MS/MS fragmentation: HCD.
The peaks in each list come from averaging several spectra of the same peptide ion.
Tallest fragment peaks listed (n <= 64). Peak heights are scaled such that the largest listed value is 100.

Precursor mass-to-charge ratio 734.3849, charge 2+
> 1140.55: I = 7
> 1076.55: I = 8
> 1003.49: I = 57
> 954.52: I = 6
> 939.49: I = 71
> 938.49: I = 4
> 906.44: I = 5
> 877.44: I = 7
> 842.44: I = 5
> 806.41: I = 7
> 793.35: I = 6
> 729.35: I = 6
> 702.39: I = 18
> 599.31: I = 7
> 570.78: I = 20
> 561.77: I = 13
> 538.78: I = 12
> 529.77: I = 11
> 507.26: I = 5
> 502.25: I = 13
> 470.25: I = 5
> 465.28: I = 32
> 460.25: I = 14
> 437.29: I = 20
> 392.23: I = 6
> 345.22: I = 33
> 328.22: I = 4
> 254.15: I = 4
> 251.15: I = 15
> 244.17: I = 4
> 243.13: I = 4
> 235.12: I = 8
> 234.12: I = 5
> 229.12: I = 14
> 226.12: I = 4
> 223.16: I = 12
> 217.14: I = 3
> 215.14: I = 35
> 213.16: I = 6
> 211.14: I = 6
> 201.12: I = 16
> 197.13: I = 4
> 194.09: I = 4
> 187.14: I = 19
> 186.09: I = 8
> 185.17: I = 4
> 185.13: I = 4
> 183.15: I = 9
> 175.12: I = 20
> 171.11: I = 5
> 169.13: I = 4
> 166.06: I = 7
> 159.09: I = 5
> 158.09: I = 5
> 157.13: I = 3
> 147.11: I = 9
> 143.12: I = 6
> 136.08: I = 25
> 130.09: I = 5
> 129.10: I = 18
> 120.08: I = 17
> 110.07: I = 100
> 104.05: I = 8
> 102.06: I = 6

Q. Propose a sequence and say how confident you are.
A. TLIHPIAM[Oxidation]DDGLR, probability 0.99

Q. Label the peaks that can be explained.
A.
immonium M	104.05
immonium H	110.07
internal-GL-CO	143.12
internal-IA-CO	157.13
y1-NH3	158.09
internal-GL	171.11
y1	175.12
internal-PI-CO	183.15
internal-IA	185.13
a2	187.14
b2-H2O	197.13
internal-PI	211.14
b2	215.14
internal-IH-CO	223.16
internal-HP	235.12
internal-IH	251.15
b3	328.22
y3	345.22
a4	437.29
y4	460.25
b4	465.28
y9-CH4SO(2+)	470.25
y9(2+)	502.25
y10-CH4SO(2+)	538.78
y10-H2O(2+)	561.77
y10(2+)	570.78
prec-CH4SO(2+)	702.39
y7-CH4SO	729.35
y7	793.35
y8-CH4SO	842.44
y8	906.44
y9-CH4SO	939.49
y9	1003.49
y10-CH4SO	1076.55
y10	1140.55

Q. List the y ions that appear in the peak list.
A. y1, y3, y4, y7, y8, y9 and y10.

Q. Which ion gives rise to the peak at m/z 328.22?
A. The signal at m/z 328.22 corresponds to b3, namely the first 3 residues (TLI), charge 1+.

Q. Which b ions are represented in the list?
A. b2, b3 and b4.

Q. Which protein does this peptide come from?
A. Elongation factor Tu 2 (tufB, P0CE48), residues 362 to 374; the same sequence is also encoded elsewhere (other genes: 1).